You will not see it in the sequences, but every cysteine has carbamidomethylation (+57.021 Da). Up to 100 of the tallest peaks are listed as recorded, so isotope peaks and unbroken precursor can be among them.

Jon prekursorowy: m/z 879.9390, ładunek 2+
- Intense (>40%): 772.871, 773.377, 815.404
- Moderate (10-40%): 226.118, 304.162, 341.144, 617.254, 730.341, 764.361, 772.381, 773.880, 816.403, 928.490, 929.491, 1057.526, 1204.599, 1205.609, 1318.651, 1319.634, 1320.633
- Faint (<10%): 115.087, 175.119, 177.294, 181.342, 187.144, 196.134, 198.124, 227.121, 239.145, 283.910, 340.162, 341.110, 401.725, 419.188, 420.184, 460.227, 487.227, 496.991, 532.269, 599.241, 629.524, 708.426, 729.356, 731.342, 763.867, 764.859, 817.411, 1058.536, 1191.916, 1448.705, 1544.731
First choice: LTPQN[Deamidated]FELPWLDER
Reliability: 60%
Not ruled out: LTPQ[Deamidated]NFELPWLDER - 35%
From protein: Male-specific lethal 1 homolog (MSL1, Q68DK7) | Protein positions: 582-595 | Protein's organism: Homo sapiens | Precursor neutral mass: 1757.863 Da
Peak annotations for the first candidate: 815.404: y6 | 772.871: y12^2+ | 773.377: y12^2+ iso1 | 816.403: y6 iso1 | 226.118: int PQ | 304.162: y2 | 928.490: y7 | 1319.634: y10 | 1320.633: y10 iso1 | 341.144: int PQN[Deamidated] | 1057.526: y8 | 929.491: y7 iso1 | 773.880: y12^2+ iso2 | 1204.599: y9 | 1205.609: y9 iso1 | 730.341: int PQN[Deamidated]FEL | 617.254: int PQN[Deamidated]FE | 764.361: y12-17^2+ | 175.119: y1 | 1058.536: y8 iso1 | 419.188: y3 | 763.867: y12-18^2+ | 198.124: int PQ-28 | 764.859: y12-17^2+ iso1 | 1544.731: y12 | 817.411: y6 iso2 | 731.342: int PQN[Deamidated]FEL iso1 | 187.144: a2 | 532.269: y4 | 227.121: int PQ iso1

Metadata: Origin (species): Homo sapiens. The proteins had been digested by trypsin. For these spectra the fragmentation method was HCD.